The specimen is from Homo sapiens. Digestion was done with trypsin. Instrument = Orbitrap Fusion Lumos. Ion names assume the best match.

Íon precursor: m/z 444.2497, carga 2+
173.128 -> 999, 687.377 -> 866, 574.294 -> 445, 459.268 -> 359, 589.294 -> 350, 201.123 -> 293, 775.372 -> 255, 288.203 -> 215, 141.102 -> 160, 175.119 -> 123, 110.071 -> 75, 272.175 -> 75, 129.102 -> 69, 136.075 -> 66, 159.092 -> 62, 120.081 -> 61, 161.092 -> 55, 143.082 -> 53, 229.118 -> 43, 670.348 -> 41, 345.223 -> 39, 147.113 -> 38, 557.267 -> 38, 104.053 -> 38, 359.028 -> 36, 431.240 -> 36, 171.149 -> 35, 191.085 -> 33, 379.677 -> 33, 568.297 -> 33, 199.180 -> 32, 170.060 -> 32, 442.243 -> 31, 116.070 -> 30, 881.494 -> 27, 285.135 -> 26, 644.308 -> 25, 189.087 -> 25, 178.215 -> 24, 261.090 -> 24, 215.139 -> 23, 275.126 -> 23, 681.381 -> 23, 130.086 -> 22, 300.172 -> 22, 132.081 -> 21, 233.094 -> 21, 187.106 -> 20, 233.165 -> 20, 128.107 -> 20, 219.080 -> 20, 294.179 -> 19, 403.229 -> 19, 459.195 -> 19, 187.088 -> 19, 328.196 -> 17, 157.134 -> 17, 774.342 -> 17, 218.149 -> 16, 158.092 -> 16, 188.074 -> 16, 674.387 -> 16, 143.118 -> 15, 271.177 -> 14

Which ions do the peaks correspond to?
y1-NH3+ at 158.092, a2+ at 173.128, y1+ at 175.119, b2+ at 201.123, int(LD) at 229.118, y2-NH3+ at 271.177, y2+ at 288.203, y3-NH3+ at 328.196, y3+ at 345.223, y4-NH3+ at 442.243, y4+ at 459.268, y5-NH3+ at 557.267, y5+ at 574.294, y6-NH3+ at 670.348, y6+ at 687.377

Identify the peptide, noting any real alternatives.
  SLLDNGLR, 0.99

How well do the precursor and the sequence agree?
With a calculated m/z of 444.2509, the error comes to -2.7 ppm.

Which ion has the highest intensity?
m/z 173.128 is identified as a2+, representing the first 2 residues (SL), charge 1+, minus CO.

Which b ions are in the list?
b2.

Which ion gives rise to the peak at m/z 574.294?
m/z 574.294 is assigned as y5+, that is, the last 5 residues (DNGLR), charge 1+.